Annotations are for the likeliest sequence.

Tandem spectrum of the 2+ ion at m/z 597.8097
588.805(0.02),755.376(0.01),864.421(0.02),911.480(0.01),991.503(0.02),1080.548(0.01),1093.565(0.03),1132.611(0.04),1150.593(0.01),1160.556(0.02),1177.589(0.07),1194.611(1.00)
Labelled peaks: 755.376 y8, 911.480 y9 +R, 991.503 y10-NH3, 864.421 b8-NH3, 588.805 prec-H2O^2+, 1194.611 prec
Leading candidate: WPRGGRNGPPT
Estimated confidence: weak
Alternatives: none close
Neutral mass: 1193.605 Da

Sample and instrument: Species of origin: Homo sapiens. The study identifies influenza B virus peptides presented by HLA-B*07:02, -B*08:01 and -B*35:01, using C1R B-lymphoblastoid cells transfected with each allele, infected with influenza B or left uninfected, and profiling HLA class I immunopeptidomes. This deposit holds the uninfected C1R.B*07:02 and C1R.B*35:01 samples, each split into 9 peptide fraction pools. The sample: strain: C1R.B*07:02; material: B-lymphoblastoid cells; genotype: transfected with HLA-B*07:02; treatment: uninfected; extract: HLA class I peptides immunopurified with W6/32 antibody; fraction: pool 8. Keep in mind that nobody digested this sample with a protease before measuring it. The instrument was Q Exactive.